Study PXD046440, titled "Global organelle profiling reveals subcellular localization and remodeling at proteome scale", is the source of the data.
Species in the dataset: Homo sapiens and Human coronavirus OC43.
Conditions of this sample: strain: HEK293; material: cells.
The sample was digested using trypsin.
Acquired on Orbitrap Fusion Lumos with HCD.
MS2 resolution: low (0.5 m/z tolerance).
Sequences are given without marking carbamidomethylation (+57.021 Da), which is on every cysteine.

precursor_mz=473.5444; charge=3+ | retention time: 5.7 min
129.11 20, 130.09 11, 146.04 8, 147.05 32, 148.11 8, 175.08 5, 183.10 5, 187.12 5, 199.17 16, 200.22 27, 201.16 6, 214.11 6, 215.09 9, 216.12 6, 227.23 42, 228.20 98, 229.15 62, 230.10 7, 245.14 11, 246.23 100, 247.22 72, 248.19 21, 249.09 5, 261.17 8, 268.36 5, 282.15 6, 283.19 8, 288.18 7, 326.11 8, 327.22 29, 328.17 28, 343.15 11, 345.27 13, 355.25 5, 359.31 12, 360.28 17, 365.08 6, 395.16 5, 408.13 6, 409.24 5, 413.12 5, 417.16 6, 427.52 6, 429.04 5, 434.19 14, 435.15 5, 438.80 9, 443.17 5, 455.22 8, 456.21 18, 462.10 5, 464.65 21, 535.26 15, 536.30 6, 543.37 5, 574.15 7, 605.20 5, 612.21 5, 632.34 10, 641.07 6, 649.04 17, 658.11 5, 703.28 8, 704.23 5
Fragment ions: 129.11 [y1-H2O]; 147.05 [y1]; 200.22 [a2]; 228.20 [b2]; 248.19 [y2]; 365.08 [b3]; 417.16 [y4-NH3]; 434.19 [y4]; 435.15 [y4 isotope]; 535.26 [y5]; 536.30 [y5 isotope]
Leading candidate: NLHM[Oxidation]EENTGETK (prob. 99%)
Molecular formula: C56H91N17O24S; Theoretical neutral mass: 1417.6144 Da; Error: -2.1 ppm; Explained intensity: 26%; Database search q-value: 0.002; From protein: Centromere-associated protein E (CENPE, Q02224); Organism: Homo sapiens; Observed mass: 1417.611 Da